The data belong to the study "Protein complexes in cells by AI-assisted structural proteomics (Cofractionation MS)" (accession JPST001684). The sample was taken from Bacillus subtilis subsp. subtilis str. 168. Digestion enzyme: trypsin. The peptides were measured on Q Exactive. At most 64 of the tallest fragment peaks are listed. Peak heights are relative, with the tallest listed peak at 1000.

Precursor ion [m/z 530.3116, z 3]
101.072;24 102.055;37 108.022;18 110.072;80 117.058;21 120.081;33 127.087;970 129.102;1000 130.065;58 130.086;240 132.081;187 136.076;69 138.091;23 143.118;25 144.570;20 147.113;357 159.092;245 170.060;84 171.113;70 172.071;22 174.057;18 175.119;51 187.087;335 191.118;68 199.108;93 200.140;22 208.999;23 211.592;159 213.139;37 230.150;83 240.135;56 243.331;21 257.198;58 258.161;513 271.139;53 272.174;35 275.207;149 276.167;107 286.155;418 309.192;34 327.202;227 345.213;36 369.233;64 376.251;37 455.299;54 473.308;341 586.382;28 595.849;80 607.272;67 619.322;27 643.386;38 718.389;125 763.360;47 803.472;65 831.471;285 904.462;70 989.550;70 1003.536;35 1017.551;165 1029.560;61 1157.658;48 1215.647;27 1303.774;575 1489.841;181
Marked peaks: imm(E) (102.055), y1-H2O (129.102), y1-NH3 (130.086), imm(Y) (136.076), y1 (147.113), imm(W) (159.092), y2-H2O (257.198), a2 (258.161), y2 (275.207), b2 (286.155), internal PTK-H2O (309.192), internal PTK (327.202), y3 (376.251), y4-H2O (455.299), y4 (473.308), y10²⁺ (595.849), y11-H2O²⁺ (643.386), b7 (904.462), b8 (1003.536), y11 (1303.774), y12 (1489.841)
Putative IDs:
1. VWIYRGEVLPTKK | 99%
PTMs: none | Matched intensity: 55% | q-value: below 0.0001 | Source protein: Small ribosomal subunit protein uS3 (rpsC, P21465) | Taxon: Bacillus subtilis | Stretches of unproven order: Y4-E7